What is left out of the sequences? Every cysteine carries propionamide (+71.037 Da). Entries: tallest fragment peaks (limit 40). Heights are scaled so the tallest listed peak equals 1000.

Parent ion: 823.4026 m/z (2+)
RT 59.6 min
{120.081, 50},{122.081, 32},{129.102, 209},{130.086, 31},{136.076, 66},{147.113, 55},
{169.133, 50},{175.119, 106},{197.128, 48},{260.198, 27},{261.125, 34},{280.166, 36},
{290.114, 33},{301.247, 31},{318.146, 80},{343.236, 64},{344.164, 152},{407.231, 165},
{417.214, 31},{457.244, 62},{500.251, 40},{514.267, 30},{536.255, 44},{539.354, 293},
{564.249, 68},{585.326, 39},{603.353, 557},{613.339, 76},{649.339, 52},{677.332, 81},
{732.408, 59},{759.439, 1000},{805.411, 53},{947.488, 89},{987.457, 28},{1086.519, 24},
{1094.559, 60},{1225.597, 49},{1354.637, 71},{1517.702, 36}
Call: unidentified

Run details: The sample: method: Q Exactive HF. The proteins were cleaved with trypsin. Fragmentation method: HCD.